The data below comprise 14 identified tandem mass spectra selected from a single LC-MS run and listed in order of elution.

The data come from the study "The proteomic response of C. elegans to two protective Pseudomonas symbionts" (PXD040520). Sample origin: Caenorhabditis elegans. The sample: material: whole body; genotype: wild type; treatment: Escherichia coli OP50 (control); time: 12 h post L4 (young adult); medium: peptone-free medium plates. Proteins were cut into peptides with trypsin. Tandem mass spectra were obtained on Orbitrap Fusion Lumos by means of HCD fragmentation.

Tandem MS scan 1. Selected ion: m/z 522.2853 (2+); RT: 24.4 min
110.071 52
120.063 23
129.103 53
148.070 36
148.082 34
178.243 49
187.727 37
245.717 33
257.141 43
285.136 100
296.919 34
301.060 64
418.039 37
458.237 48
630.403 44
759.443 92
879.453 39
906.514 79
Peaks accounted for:
imm(H): 110.071
y_1-H2O+: 129.103
a_2+: 257.141
b_2+: 285.136
y_6+: 630.403
y_7+: 759.443
b_8-H2O+: 879.453
y_8+: 906.514
Peptide: HFELGGQKK
Estimated confidence: very likely, 90%
Modifications: none; Elemental formula: C47H74N14O13; Bond coverage: 3 of 8; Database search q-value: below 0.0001; From protein: Large ribosomal subunit protein eL42 (rpl-36A, P48166); Residues whose order the peaks leave open: L4-K9

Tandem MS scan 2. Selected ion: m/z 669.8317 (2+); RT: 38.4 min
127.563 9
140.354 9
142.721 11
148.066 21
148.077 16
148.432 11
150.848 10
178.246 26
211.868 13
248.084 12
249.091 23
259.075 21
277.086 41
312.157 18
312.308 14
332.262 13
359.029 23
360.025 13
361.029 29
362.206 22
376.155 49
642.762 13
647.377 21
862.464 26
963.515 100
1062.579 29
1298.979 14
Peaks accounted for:
a_2+: 249.091
b_2-H2O+: 259.075
b_2+: 277.086
b_3-CH4SO+: 312.157
y_3+: 362.206
b_3+: 376.155
y_6+: 647.377
y_8+: 862.464
y_9+: 963.515
y_10+: 1062.579
Peptide: M[+15.9949]EVTSQATINTK
Estimated confidence: very likely, 90%
Modifications: oxidation on M1; Elemental formula: C54H95N15O22S; Bond coverage: 5 of 11; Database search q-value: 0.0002; From protein: UPF0642 protein YBL028C (C49H3.3, Q9GYQ6); Residues whose order the peaks leave open: M1-E2, S5-Q6, A7-I9, N10-K12

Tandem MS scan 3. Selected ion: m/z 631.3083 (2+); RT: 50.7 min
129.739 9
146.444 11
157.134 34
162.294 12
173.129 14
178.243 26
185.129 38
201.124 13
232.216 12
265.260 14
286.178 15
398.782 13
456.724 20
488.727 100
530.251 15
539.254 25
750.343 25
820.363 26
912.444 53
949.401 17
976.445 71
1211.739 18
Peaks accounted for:
a_2+: 157.134
b_2+: 185.129
b_3+: 286.178
y_8-CH4SO++: 456.724
y_8++: 488.727
y_9-H2O++: 530.251
y_9++: 539.254
y_6+: 750.343
y_8-CH4SO+: 912.444
y_8+: 976.445
Peptide: ALTPEEM[+15.9949]EAVR
Estimated confidence: very likely, 90%
Modifications: oxidation on M7; Elemental formula: C52H88N14O20S; Bond coverage: 3 of 10; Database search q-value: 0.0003; From protein: Odorant response abnormal protein 4 (odr-4, Q8I7F8); Residues whose order the peaks leave open: A1-L2, P4-E5, E6-R11

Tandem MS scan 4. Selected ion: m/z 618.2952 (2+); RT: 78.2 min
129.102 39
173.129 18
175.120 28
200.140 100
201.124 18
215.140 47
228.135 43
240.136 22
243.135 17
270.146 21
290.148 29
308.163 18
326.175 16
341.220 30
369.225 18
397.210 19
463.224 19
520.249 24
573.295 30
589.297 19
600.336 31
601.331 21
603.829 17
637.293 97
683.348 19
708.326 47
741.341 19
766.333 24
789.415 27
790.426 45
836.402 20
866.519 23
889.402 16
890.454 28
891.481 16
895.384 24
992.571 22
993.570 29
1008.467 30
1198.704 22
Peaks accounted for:
a_2+: 200.140
b_2+: 228.135
b_3+: 341.220
y_6+: 766.333
y_7+: 895.384
y_8+: 1008.467
Peptide: NLIEMEEKET
Estimated confidence: very likely, 90%
Modifications: none; Elemental formula: C51H86N12O21S; Bond coverage: 3 of 9; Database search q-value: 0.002; From protein: arginine kinase (argk-1, O45518); Residues whose order the peaks leave open: N1-L2, M5-T10

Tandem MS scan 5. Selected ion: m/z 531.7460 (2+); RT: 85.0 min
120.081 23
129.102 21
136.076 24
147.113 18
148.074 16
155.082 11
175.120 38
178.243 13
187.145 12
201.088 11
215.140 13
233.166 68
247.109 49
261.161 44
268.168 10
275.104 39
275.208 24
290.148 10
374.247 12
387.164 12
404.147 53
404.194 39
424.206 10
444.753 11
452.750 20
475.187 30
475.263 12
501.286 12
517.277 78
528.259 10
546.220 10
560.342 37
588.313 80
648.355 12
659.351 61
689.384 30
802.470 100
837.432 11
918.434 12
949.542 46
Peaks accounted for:
imm(Y): 136.076
y_1+: 175.120
int EA: 201.088
a_2+: 247.109
b_2+: 275.104
y_2+: 290.148
y_3-NH3+: 387.164
b_3+: 404.147
y_3+: 404.194
b_4+: 475.187
y_4+: 517.277
b_5+: 546.220
y_5+: 588.313
y_6+: 659.351
Peptide: [-17.0265]-QYEAALNDR
Estimated confidence: near certain, 99%
Modifications: cyclisation to pyroglutamate on the N-terminus; Elemental formula: C45H67N13O17; Bond coverage: 7 of 8; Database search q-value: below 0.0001; From protein: Intermediate filament protein ifb-1 (ifb-1, Q19289); Residues whose order the peaks leave open: Q1-Y2

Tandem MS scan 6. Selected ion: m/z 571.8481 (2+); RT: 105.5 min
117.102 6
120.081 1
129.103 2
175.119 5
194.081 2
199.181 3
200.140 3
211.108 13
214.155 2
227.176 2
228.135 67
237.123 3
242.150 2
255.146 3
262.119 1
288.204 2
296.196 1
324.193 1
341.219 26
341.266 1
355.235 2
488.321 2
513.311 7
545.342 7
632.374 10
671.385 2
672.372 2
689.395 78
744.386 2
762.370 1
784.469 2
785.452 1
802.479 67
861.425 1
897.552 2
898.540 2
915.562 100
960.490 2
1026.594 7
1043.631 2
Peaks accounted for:
y_1-H2O+: 129.103
int LL-CO: 199.181
a_2+: 200.140
b_2-NH3+: 211.108
int LL: 227.176
b_2+: 228.135
b_3-NH3+: 324.193
b_3+: 341.219
y_7-H2O+: 671.385
y_7-NH3+: 672.372
y_7+: 689.395
y_8-H2O+: 784.469
y_8-NH3+: 785.452
y_8+: 802.479
y_9-H2O+: 897.552
y_9-NH3+: 898.540
y_9+: 915.562
Peptide: NLLLKGGKDGK
Estimated confidence: very likely, 85%
Modifications: none; Elemental formula: C50H91N15O15; Bond coverage: 3 of 10; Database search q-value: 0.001; From protein: Serine/threonine-protein phosphatase (CELE_F22D6.9, Q27494); Residues whose order the peaks leave open: N1-L2, K5-K11

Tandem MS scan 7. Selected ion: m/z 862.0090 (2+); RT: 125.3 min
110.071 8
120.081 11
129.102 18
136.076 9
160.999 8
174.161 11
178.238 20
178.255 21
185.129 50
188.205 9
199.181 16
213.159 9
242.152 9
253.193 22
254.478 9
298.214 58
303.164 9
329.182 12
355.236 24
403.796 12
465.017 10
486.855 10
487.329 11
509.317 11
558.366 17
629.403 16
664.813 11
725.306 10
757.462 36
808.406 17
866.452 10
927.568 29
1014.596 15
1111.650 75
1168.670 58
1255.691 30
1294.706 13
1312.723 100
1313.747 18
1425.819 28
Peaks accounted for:
y_1-H2O+: 129.102
b_2+: 185.129
int LV: 213.159
int QL: 242.152
b_3+: 298.214
int AIIG: 355.236
y_4+: 487.329
y_5+: 558.366
y_6+: 629.403
y_8+: 757.462
y_10+: 927.568
y_11+: 1014.596
y_12+: 1111.650
y_13+: 1168.670
y_14+: 1255.691
y_15-H2O+: 1294.706
y_15+: 1312.723
y_16+: 1425.819
Peptide: IAIIGSGPSGLGAAAQLVK
Estimated confidence: near certain, 99%
Modifications: none; Elemental formula: C77H135N21O23; Bond coverage: 12 of 18; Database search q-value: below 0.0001; From protein: glutamate synthase (NADH) (CELE_W07E11.1, K8F7V7); Residues whose order the peaks leave open: I1-A2, G10-L11, G12-A13, Q16-K19

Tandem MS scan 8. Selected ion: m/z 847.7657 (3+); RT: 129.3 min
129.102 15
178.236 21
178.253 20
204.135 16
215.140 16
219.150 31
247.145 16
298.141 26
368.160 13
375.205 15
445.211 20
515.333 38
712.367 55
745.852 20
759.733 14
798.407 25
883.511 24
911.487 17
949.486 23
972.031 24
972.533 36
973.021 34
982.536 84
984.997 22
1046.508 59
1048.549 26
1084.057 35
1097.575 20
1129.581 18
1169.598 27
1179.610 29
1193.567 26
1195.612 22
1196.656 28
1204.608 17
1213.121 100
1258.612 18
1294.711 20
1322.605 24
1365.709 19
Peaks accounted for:
a_2+: 219.150
b_2+: 247.145
b_3+: 375.205
y_7+: 798.407
y_8+: 911.487
y_17++: 949.486
y_18++: 984.997
y_9+: 1048.549
y_20++: 1084.057
y_10+: 1195.612
y_12+: 1365.709
Peptide: FVQPTAGFDNVAVFHLAGNPFHR
Estimated confidence: very likely, 90%
Modifications: none; Elemental formula: C119H169N33O30; Bond coverage: 9 of 22; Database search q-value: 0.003; From protein: Protein irg-7 (irg-7, A0A131MBU3); Residues whose order the peaks leave open: F1-V2, P4-T5, G7-V11, A12-V13, A17-R23

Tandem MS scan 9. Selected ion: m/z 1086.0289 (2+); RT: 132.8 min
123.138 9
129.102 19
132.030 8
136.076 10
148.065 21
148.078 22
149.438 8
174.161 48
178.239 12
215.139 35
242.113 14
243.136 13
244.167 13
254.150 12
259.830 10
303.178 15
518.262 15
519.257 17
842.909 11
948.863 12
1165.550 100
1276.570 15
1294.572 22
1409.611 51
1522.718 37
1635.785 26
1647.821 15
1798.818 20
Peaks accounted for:
imm(Y): 136.076
b_3-H2O+: 242.113
y_2+: 303.178
b_5-H2O+: 518.262
y_4+: 519.257
y_10+: 1165.550
y_11-H2O+: 1276.570
y_11+: 1294.572
y_12+: 1409.611
y_13+: 1522.718
y_14+: 1635.785
y_15+: 1798.818
Peptide: TASLYLIDEPSAYLDSEQR
Estimated confidence: very likely, 90%
Modifications: none; Elemental formula: C95H147N23O35; Bond coverage: 8 of 18; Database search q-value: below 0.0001; From protein: ABC transporter, class E (abce-1, Q9U2K8); Residues whose order the peaks leave open: T1-L4, P10-D15, S16-E17, Q18-R19

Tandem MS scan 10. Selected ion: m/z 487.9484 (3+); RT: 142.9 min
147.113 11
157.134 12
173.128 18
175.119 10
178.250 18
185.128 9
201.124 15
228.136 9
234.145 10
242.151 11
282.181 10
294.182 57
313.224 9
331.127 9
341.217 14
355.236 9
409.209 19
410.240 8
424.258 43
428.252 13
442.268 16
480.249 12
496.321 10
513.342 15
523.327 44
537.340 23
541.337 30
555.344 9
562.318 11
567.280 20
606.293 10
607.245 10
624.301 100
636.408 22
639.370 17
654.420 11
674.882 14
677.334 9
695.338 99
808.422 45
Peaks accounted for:
y_1+: 147.113
int LA-CO: 157.134
a_2+: 173.128
int LA: 185.128
b_2+: 201.124
int VAG: 228.136
int AGL: 242.151
b_3-H2O+: 282.181
y_2+: 294.182
int GSAD: 331.127
int VAGL: 341.217
int AGLI: 355.236
y_3+: 409.209
b_5-H2O+: 410.240
b_5+: 428.252
y_4+: 480.249
a_6+: 513.342
b_6-H2O+: 523.327
b_6+: 541.337
y_5+: 567.280
y_6-H2O+: 606.293
y_6+: 624.301
b_7-H2O+: 636.408
b_7+: 654.420
y_7-H2O+: 677.334
y_7+: 695.338
y_8+: 808.422
Peptide: VTVAGLILAGSADFK
Estimated confidence: near certain, 99%
Modifications: none; Elemental formula: C67H112N16O20; Bond coverage: 11 of 14; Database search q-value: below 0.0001; From protein: Eukaryotic peptide chain release factor subunit 1 (erfa-1, O16520); Residues whose order the peaks leave open: V1-T2, V3-G5

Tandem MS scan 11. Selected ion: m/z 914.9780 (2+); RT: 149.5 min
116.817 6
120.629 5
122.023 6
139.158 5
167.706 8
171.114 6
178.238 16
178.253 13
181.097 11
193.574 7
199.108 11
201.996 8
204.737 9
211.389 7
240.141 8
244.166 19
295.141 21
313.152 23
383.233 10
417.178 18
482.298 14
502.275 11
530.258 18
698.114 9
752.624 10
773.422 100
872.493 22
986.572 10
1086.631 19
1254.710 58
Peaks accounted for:
int PT-CO: 171.114
int PT-H2O: 181.097
int PT: 199.108
y_2+: 244.166
int PTN-H2O: 295.141
int PTN: 313.152
int PATL: 383.233
int PGFD: 417.178
int PATLV: 482.298
y_7+: 773.422
y_8+: 872.493
y_10+: 1086.631
y_12+: 1254.710
Peptide: FDPTNPATLVPGFDLPK
Estimated confidence: very likely, 90%
Modifications: none; Elemental formula: C86H129N19O25; Bond coverage: 5 of 16; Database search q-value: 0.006; From protein: mRNA transport homolog 4 (mtr-4, Q23223); Residues whose order the peaks leave open: F1-N5, P6-A7, T8-L9, P11-L15, P16-K17

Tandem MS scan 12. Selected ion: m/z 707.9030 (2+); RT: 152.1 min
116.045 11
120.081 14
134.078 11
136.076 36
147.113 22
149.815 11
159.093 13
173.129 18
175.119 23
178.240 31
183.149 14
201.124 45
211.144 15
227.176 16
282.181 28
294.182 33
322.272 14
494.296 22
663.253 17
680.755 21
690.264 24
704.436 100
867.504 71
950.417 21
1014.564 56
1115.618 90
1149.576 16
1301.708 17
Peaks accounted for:
imm(F): 120.081
imm(Y): 136.076
y_1+: 147.113
a_2+: 173.129
int PL-CO: 183.149
b_2+: 201.124
int PL: 211.144
b_3-H2O+: 282.181
y_2+: 294.182
y_4+: 494.296
y_6+: 704.436
y_7+: 867.504
y_8+: 1014.564
y_9+: 1115.618
y_11+: 1301.708
Peptide: LSVTFYPLSIFK
Estimated confidence: near certain, 99%
Modifications: none; Elemental formula: C71H107N13O17; Bond coverage: 9 of 11; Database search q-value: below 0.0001; From protein: Cleft lip and palate transmembrane protein 1 homolog (C36B7.6, Q966P8); Residues whose order the peaks leave open: P7-L8, S9-I10

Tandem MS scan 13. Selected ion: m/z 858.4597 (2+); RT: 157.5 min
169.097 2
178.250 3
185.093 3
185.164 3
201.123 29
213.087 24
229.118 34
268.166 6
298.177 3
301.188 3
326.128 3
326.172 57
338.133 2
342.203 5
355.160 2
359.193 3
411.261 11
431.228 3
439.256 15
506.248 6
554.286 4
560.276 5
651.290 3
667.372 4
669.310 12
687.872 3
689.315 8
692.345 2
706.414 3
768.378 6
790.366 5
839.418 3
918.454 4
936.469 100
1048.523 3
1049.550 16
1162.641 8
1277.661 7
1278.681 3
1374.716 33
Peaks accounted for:
int PA: 169.097
int PD-CO: 185.093
a_2+: 201.123
int PD: 213.087
b_2+: 229.118
int PAV: 268.166
int LPD: 326.172
b_3+: 342.203
y_3-H2O+: 359.193
a_4+: 411.261
int PAVY: 431.228
b_4+: 439.256
y_4+: 506.248
b_5+: 554.286
int PAVYE: 560.276
y_5-H2O+: 651.290
b_6+: 667.372
y_5+: 669.310
y_12++: 687.872
int PAVYEE: 689.315
y_6+: 768.378
y_7+: 839.418
y_8-H2O+: 918.454
y_8+: 936.469
y_9+: 1049.550
y_10+: 1162.641
y_11+: 1277.661
y_12+: 1374.716
Peptide: DLLPDLLPAVYEETK
Estimated confidence: near certain, 99%
Modifications: none; Elemental formula: C79H126N16O26; Bond coverage: 10 of 14; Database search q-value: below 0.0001; From protein: Cullin-associated NEDD8-dissociated protein 1 (cand-1, G5ED41); Residues whose order the peaks leave open: D1-L2, E12-K15

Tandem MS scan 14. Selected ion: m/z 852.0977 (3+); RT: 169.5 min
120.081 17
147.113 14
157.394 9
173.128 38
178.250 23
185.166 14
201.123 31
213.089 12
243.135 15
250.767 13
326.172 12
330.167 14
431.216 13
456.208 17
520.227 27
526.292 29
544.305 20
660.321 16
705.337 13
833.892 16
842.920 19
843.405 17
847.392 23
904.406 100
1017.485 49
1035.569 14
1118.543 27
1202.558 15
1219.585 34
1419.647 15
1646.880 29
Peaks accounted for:
imm(F): 120.081
y_1+: 147.113
a_2+: 173.128
b_2+: 201.123
int LE: 243.135
b_3+: 330.167
b_4+: 431.216
y_4+: 520.227
b_5-H2O+: 526.292
b_5+: 544.305
y_7+: 847.392
y_8+: 904.406
y_9+: 1017.485
y_10+: 1118.543
y_11-NH3+: 1202.558
y_11+: 1219.585
Peptide: SLETLLETTFSLTTLGNNVDEEK
Estimated confidence: near certain, 99%
Modifications: none; Elemental formula: C110H180N26O43; Bond coverage: 11 of 22; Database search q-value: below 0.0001; From protein: Hypoxia up-regulated protein 1 (CELE_T24H7.2, Q22758); Residues whose order the peaks leave open: S1-L2, L6-L12, N17-V19, D20-E22